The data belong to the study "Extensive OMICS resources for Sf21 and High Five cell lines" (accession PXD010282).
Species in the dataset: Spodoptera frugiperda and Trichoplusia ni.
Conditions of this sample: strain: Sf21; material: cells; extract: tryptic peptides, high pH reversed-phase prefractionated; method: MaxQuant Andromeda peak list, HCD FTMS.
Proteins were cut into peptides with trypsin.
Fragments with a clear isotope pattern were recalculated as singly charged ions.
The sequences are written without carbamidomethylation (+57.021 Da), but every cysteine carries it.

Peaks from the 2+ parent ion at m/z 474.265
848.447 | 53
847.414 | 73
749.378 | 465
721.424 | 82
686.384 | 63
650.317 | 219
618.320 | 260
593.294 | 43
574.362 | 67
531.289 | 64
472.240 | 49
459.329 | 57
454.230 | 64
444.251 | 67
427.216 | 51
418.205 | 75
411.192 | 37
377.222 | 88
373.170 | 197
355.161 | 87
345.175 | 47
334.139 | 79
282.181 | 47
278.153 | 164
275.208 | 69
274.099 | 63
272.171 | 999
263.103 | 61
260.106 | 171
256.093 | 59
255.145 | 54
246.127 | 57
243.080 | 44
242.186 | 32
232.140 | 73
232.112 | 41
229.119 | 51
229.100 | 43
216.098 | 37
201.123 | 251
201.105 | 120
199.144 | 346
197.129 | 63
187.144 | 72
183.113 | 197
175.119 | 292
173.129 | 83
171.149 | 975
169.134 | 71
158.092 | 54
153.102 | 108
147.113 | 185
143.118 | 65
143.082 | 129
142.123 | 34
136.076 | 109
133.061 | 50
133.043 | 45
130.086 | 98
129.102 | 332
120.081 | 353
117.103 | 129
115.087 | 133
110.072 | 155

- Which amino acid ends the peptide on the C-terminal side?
  Lysine, i.e. K.

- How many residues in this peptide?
  The peptide is 9 residues long.

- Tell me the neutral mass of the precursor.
  Neutral mass: 946.515 Da; formula: (m/z − 1.00728) × 2.

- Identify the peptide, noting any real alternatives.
  #1 VVVGSEVMK (very strong)

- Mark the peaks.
  y1+ = 147.113 | y2+ = 278.153 | y3+ = 377.222 | y5+ = 593.294 | y6+ = 650.317 | y7+ = 749.378 | y8+ = 848.447 | b2+ = 199.144 | y1-H2O+ = 129.102 | y1-NH3+ = 130.086 | a2+ = 171.149 | internal-VGSE = 373.170

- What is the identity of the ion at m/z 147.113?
  The m/z 147.113 peak is y1+, meaning the last residue (K), charge 1+.

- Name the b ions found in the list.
  b2.